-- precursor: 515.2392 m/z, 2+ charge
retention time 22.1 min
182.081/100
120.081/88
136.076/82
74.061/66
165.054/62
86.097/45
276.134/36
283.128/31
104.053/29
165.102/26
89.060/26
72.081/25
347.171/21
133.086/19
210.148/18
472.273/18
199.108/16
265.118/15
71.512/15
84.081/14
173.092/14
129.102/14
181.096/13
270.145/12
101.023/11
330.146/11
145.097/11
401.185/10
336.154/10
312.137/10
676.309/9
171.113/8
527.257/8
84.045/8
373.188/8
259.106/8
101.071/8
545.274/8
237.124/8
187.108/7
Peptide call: FQAPTMATY, 99%
Chemical formula: C47H68N10O14S
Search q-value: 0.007
From protein: SUN domain-containing protein 2 (SUN2, Q9UH99)
Measured neutral mass: 1028.464 Da
Peak annotations:
- immonium T, 74.061
- immonium Q-NH3, 84.045
- immonium Q, 101.071
- immonium M, 104.053
- immonium F, 120.081
- immonium Y, 136.076
- internal AT-CO, 145.097
- internal PT-CO, 171.113
- internal AT, 173.092
- internal PT-H2O, 181.096
- y1, 182.081
- internal PT, 199.108
- b2-NH3, 259.106
- y2-H2O, 265.118
- internal APT, 270.145
- b2, 276.134
- y2, 283.128
- b3-NH3, 330.146
- y3-H2O, 336.154
- b3, 347.171
- internal APTM, 401.185
- b5-H2O, 527.257
- b5, 545.274
- b6, 676.309

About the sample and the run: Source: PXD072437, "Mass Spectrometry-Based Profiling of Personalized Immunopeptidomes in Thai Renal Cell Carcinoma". The analysed material came from Homo sapiens. Recorded for this sample: material: kidney tumour tissue; clinical group: renal cell carcinoma; extract: HLA class I immunopeptides (W6/32 immunoprecipitation); fraction: 2. The peptides under study were measured in the absence of a protease digestion step. Tandem mass spectra were obtained on Q Exactive HF.